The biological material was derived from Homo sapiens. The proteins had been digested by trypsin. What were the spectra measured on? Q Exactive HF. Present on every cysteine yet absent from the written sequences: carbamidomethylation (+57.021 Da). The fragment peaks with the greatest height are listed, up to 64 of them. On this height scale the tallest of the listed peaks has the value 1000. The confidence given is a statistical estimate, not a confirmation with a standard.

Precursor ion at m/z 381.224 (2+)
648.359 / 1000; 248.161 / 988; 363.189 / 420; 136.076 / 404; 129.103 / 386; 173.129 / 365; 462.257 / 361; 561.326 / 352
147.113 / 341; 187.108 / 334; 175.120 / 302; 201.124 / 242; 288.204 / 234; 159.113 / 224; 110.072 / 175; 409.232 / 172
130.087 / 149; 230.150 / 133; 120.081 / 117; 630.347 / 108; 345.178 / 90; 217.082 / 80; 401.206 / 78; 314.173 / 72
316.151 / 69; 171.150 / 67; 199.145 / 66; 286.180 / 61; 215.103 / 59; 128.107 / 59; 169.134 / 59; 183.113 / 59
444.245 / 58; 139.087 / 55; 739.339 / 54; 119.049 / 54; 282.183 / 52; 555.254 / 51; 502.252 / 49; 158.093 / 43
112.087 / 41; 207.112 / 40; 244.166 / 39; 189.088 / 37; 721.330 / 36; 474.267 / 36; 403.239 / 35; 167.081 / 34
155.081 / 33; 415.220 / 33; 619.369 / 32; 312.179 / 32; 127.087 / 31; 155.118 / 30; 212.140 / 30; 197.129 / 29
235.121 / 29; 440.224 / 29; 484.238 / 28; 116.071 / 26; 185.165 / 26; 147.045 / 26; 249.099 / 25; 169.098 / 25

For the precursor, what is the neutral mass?
M = (m/z − 1.00728) × 2 = 760.433 Da.

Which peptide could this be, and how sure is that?
1. ISVVDTK [0.99]

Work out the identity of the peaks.
147.11 y1, 248.16 y2, 363.19 y3, 462.26 y4, 561.33 y5, 648.36 y6, 201.12 b2, 129.10 y1-H2O, 130.09 y1-NH3, 230.15 y2-H2O, 345.18 y3-H2O, 444.25 y4-H2O, 630.35 y6-H2O, 183.11 b2-H2O, 282.18 b3-H2O, 173.13 a2, 159.11 int SV-CO, 169.10 int SV-H2O, 171.15 int VV-CO, 187.11 int SV, 189.09 int DT-CO, 199.15 int VV, 215.10 int VD, 217.08 int DT, 314.17 int VVD, 316.15 int VDT, 401.21 int SVVD, 415.22 int VVDT

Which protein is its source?
Isoform 3 of Dystonin (DST, Q03001-3), residues 2339 to 2345.

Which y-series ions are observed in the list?
y1, y2, y3, y4, y5 and y6.

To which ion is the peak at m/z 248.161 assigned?
The peak at m/z 248.161 is the ion y2, which here means the last 2 residues (TK), charge 1+.